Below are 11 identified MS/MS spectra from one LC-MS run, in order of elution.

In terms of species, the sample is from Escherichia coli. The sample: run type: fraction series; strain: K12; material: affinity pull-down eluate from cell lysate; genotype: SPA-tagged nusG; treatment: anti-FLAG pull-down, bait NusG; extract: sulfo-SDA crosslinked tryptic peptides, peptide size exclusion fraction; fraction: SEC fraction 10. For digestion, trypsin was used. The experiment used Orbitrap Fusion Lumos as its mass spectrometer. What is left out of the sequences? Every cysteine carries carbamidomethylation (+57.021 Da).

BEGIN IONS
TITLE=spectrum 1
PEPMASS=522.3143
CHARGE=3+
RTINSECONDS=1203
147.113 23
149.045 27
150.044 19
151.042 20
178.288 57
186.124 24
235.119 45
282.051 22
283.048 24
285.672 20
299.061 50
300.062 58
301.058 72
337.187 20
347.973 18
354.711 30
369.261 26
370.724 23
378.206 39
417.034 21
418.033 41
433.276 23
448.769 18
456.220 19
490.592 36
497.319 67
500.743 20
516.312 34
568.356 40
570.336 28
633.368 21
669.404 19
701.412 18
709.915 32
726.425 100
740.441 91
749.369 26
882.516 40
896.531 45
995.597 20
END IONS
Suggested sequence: RIVQATGVGLHTGKK [99%]
Monoisotopic mass: 1563.9209 Da
Precursor mass error: +0.1 ppm
Observed mass: 1563.921 Da
Marked peaks: 147.113 y(1); 186.124 int GK; 285.672 y(5)²⁺; 354.711 b(7)-H2O²⁺; 369.261 b(3); 370.724 y(7)²⁺; 433.276 y(4); 448.769 y(9)²⁺; 497.319 b(4); 516.312 parent-H2O³⁺; 568.356 b(5); 570.336 y(5); 669.404 b(6); 709.915 b(14)²⁺; 726.425 b(7); 740.441 y(7); 882.516 b(9); 896.531 y(9); 995.597 b(10)

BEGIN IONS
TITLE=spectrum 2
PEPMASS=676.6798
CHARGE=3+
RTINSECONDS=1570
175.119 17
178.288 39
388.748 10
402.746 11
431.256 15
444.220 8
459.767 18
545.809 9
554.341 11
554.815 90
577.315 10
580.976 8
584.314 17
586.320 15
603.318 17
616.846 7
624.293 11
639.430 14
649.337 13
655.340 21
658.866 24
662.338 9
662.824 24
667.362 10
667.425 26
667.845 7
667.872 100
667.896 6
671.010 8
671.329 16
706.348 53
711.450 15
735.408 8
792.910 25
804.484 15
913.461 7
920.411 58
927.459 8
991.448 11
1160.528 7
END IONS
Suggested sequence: SAERPTYDAPTVRPGSPAR [90%]
Monoisotopic mass: 2027.0185 Da
Precursor mass error: -0.4 ppm
Observed mass: 2027.018 Da
Marked peaks: 175.119 y(1); 444.220 b(4); 545.809 y(11)-H2O²⁺; 554.815 y(11)²⁺; 580.976 y(16)³⁺; 584.314 y(6); 603.318 y(12)-H2O²⁺; 671.010 parent-NH3³⁺; 792.910 y(15)²⁺; 920.411 b(8); 927.459 b(18)²⁺; 991.448 b(9)

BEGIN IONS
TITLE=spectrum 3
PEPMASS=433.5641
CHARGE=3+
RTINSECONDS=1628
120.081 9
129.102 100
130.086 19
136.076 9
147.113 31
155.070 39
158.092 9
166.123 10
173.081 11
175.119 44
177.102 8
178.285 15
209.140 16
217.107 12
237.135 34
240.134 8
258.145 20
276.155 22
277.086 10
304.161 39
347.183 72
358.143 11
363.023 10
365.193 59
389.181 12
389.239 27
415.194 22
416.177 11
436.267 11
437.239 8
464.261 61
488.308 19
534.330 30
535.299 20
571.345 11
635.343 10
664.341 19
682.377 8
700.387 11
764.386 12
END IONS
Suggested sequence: HVQVAEM[Oxidation]VIEK [99%]
Monoisotopic mass: 1297.6700 Da
Precursor mass error: +0.3 ppm
Observed mass: 1297.670 Da
Marked peaks: 129.102 y(1)-H2O; 130.086 y(1)-NH3; 147.113 y(1); 209.140 a(2); 237.135 b(2); 258.145 y(2)-H2O; 276.155 y(2); 277.086 int EM[Oxidation]; 347.183 b(3)-H2O; 365.193 b(3); 389.239 y(3); 436.267 a(4); 464.261 b(4); 488.308 y(4); 535.299 b(5); 571.345 y(5)-CH4SO; 635.343 y(5); 664.341 b(6); 700.387 y(6)-CH4SO; 764.386 y(6)

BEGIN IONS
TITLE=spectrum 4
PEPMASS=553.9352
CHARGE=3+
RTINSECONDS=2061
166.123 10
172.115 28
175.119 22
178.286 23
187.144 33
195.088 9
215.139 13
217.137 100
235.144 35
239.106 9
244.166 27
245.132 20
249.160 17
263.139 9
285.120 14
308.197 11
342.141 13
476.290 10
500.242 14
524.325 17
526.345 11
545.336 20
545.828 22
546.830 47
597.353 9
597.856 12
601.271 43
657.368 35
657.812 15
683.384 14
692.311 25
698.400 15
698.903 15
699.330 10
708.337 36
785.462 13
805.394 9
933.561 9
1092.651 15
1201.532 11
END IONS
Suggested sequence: MLTLSDGHLHGGVGHE [99%]
Monoisotopic mass: 1658.7835 Da
Precursor mass error: +0.2 ppm
Observed mass: 1658.784 Da
Marked peaks: 217.137 a(2); 245.132 b(2); 285.120 y(2); 342.141 y(3); 500.242 y(10)²⁺; 601.271 y(12)²⁺; 657.812 y(13)²⁺; 692.311 y(7); 699.330 y(14)-H2O²⁺; 708.337 y(14)²⁺; 805.394 y(8); 1201.532 y(12)

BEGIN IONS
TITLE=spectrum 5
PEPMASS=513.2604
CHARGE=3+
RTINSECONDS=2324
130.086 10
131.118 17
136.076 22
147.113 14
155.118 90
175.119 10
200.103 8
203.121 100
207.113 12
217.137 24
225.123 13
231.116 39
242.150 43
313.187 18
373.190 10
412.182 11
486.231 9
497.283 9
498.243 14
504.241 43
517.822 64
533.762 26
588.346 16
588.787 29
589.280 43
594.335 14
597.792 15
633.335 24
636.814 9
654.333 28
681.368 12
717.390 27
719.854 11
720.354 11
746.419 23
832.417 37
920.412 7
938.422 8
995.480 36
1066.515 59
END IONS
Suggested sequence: VMLQAYDEGRLDK [99%]
Monoisotopic mass: 1536.7606 Da
Precursor mass error: -0.8 ppm
Observed mass: 1536.759 Da
Marked peaks: 130.086 y(1)-NH3; 136.076 immonium Y; 147.113 y(1); 200.103 int QA; 203.121 a(2); 231.116 b(2); 242.150 int LQ; 313.187 int LQA; 373.190 int MLQ; 498.243 y(8)²⁺; 533.762 y(9)²⁺; 588.346 y(5); 588.787 y(10)-H2O²⁺; 589.280 y(10)-NH3²⁺; 597.792 y(10)²⁺; 654.333 y(11)²⁺; 717.390 y(6); 719.854 y(12)²⁺; 720.354 y(12)²⁺ M+1; 832.417 y(7); 995.480 y(8); 1066.515 y(9)

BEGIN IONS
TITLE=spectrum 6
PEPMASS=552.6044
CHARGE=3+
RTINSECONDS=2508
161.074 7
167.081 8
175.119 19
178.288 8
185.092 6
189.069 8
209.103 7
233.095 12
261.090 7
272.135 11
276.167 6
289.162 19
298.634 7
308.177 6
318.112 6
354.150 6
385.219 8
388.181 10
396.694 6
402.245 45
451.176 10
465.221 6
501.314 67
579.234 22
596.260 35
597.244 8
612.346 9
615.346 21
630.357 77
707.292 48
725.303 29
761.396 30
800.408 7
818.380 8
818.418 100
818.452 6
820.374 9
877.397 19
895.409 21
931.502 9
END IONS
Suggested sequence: EMAHQQIGMEVLNR [99%]
Monoisotopic mass: 1654.7919 Da
Precursor mass error: -0.3 ppm
Observed mass: 1654.791 Da
Marked peaks: 161.074 int GM-CO; 175.119 y(1); 189.069 int GM; 209.103 int AH; 233.095 a(2); 261.090 b(2); 272.135 y(2)-NH3; 289.162 y(2); 318.112 int GME; 354.150 b(6)-H2O²⁺; 385.219 y(3)-NH3; 402.245 y(3); 451.176 b(4)-H2O; 465.221 int AHQQ; 501.314 y(4); 579.234 b(5)-H2O; 597.244 b(5); 612.346 y(5)-H2O; 630.357 y(5); 707.292 b(6)-H2O; 725.303 b(6); 761.396 y(6); 800.408 y(7)-H2O; 818.418 y(7); 820.374 b(7)-H2O; 877.397 b(8)-H2O; 895.409 b(8); 931.502 y(8)

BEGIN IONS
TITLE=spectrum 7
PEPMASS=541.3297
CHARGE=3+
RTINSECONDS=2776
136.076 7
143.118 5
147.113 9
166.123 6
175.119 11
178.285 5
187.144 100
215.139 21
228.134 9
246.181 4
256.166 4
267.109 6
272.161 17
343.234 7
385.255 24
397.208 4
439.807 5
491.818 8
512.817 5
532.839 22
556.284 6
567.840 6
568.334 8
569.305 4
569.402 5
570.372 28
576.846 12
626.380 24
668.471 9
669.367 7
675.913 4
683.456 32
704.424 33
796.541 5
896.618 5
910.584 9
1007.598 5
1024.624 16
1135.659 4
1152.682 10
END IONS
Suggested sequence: TLGVVQNNIIGKPIR [99%]
Monoisotopic mass: 1620.9675 Da
Precursor mass error: -0.2 ppm
Observed mass: 1620.967 Da
Marked peaks: 175.119 y(1); 187.144 a(2); 215.139 b(2); 228.134 int VQ; 256.166 int GVV; 272.161 b(3); 385.255 y(3); 512.817 y(9)²⁺; 568.334 y(10)-NH3²⁺; 570.372 y(5); 576.846 y(10)²⁺; 626.380 y(11)²⁺; 675.913 y(12)²⁺; 683.456 y(6); 704.424 y(13)²⁺; 796.541 y(7); 910.584 y(8); 1007.598 y(9)-NH3; 1024.624 y(9); 1135.659 y(10)-NH3; 1152.682 y(10)

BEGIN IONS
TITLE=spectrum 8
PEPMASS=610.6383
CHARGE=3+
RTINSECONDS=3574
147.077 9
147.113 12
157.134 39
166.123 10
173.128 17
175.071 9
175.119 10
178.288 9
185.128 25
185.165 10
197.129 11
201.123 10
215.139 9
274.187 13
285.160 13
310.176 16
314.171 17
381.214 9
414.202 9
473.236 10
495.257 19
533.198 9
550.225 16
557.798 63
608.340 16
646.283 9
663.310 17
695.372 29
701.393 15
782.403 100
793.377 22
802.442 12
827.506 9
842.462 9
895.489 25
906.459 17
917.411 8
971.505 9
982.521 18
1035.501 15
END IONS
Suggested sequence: SSFNNINASISSINAYK [99%]
Monoisotopic mass: 1828.8955 Da
Precursor mass error: -1.3 ppm
Observed mass: 1828.893 Da
Marked peaks: 147.077 a(2); 147.113 y(1); 173.128 int SI-CO; 175.071 b(2); 201.123 int SI; 310.176 y(2); 381.214 y(3); 495.257 y(4); 533.198 b(5)-NH3; 550.225 b(5); 608.340 y(5); 646.283 b(6)-NH3; 663.310 b(6); 695.372 y(6); 782.403 y(7); 895.489 y(8); 917.411 b(9)-H2O; 982.521 y(9)

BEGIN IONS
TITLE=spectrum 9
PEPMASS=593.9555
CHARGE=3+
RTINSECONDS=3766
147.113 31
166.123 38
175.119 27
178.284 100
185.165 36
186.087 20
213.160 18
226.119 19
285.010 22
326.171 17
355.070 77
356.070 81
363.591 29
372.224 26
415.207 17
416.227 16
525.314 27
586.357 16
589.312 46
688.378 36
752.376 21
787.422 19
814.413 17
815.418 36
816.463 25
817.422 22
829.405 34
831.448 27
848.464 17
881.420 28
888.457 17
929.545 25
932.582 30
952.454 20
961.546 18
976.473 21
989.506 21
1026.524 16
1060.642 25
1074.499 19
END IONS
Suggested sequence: GQGQGWITAEYGM[Oxidation]LPR [90%]
Monoisotopic mass: 1778.8410 Da
Precursor mass error: +2.1 ppm
Observed mass: 1778.845 Da
Marked peaks: 175.119 y(1); 186.087 b(2); 525.314 y(5)-CH4SO; 589.312 y(5); 688.378 y(6)-CH4SO; 752.376 y(6); 817.422 y(7)-CH4SO; 881.420 y(7); 888.457 y(8)-CH4SO; 952.454 y(8); 989.506 y(9)-CH4SO

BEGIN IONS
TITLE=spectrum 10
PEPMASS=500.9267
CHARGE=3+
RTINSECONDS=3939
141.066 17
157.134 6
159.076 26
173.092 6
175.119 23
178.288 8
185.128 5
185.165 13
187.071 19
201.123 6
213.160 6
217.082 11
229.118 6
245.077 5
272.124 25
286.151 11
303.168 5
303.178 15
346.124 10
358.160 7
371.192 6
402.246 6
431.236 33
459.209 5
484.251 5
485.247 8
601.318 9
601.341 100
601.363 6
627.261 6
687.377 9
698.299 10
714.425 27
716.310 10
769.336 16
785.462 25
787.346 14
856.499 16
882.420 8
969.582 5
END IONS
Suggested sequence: GETDELAALVAQQR [99%]
Monoisotopic mass: 1499.7580 Da
Precursor mass error: +0.2 ppm
Observed mass: 1499.758 Da
Marked peaks: 157.134 int LA-CO; 159.076 a(2); 175.119 y(1); 185.128 int LA; 185.165 int LV-CO; 187.071 b(2); 213.160 int LV; 217.082 int TD; 245.077 int DE; 286.151 y(2)-NH3; 303.178 y(2); 346.124 int ETD; 358.160 int DEL; 431.236 y(3); 459.209 int TDEL; 485.247 y(4)-NH3; 601.341 y(5); 627.261 b(6)-H2O; 698.299 b(7)-H2O; 714.425 y(6); 716.310 b(7); 769.336 b(8)-H2O; 785.462 y(7); 787.346 b(8); 856.499 y(8); 882.420 b(9)-H2O; 969.582 y(9)

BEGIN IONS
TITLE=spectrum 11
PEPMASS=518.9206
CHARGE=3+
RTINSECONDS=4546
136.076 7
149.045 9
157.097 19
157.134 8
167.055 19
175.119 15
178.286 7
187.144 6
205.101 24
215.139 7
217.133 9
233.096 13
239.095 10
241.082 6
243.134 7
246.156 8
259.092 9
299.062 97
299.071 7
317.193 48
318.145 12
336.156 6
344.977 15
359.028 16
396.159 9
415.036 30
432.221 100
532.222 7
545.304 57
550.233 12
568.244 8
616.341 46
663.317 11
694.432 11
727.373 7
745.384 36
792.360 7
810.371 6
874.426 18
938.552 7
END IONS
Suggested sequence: TMYATLEEAIDAAR [99%]
Monoisotopic mass: 1553.7396 Da
Precursor mass error: +0.3 ppm
Observed mass: 1553.740 Da
Marked peaks: 136.076 immonium Y; 175.119 y(1); 187.144 int TL-CO; 205.101 a(2); 215.139 int TL; 233.096 b(2); 241.082 int EE-H2O; 243.134 int LE; 246.156 y(2); 259.092 int EE; 317.193 y(3); 318.145 int YAT-H2O; 336.156 int YAT; 396.159 b(3); 432.221 y(4); 545.304 y(5); 550.233 b(5)-H2O; 568.244 b(5); 616.341 y(6); 663.317 b(6)-H2O; 727.373 y(7)-H2O; 745.384 y(7); 792.360 b(7)-H2O; 810.371 b(7); 874.426 y(8)